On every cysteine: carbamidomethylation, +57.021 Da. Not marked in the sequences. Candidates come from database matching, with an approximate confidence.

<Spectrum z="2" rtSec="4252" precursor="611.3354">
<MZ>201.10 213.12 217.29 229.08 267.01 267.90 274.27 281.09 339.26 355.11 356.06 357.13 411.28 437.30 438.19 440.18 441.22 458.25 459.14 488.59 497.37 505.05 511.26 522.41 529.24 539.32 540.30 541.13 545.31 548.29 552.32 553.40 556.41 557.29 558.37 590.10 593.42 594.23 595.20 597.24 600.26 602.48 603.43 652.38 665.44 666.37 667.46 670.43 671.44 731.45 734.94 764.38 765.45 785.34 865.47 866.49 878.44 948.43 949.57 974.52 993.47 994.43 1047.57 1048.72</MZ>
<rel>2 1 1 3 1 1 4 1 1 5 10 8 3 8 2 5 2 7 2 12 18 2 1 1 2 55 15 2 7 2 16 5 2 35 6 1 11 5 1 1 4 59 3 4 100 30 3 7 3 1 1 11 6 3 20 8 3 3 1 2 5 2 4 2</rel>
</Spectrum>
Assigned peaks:
m/z 274.27: y_2+ +VR
m/z 437.30: y_3+ +Y
m/z 552.32: y_4+ +D
m/z 665.44: y_5+ +I
m/z 764.38: y_6+ +V
m/z 865.47: y_7+ +T
m/z 993.47: y_8+ +Q
m/z 497.37: y_8++
m/z 229.08: b_2+ +DL
m/z 458.25: b_4+ +QT
m/z 557.29: b_5+ +V
m/z 670.43: b_6+ +I
m/z 785.34: b_7+ +D
m/z 948.43: b_8+ +Y
m/z 1047.57: b_9+ +V
m/z 440.18: b_4-H2O+
m/z 539.32: b_5-H2O+
m/z 652.38: b_6-H2O+
m/z 529.24: a_5+
m/z 602.48: p-H2O++
m/z 438.19: y_3+ isotope
m/z 459.14: b_4+ isotope
m/z 553.40: y_4+ isotope
m/z 558.37: b_5+ isotope
m/z 666.37: y_5+ isotope
m/z 671.44: b_6+ isotope
m/z 765.45: y_6+ isotope
m/z 866.49: y_7+ isotope
m/z 949.57: b_8+ isotope
m/z 994.43: y_8+ isotope
m/z 1048.72: b_9+ isotope
Plausible peptides: {"DLQTVIDYVR": 0.99}
Modifications: none | Error: +13.2 ppm | Matched intensity: 79% | Bond coverage: 8 of 9 | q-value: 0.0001 | Precursor neutral mass: 1220.656 Da

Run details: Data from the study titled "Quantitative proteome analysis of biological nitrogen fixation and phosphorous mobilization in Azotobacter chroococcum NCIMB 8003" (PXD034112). Sample details: organism: Azotobacter chroococcum; strain: NCIMB 8003; material: cells. Proteins were proteolysed with trypsin. Which instrument and fragmentation? Orbitrap Fusion and CID. Fragment m/z values are accurate only to about 0.5.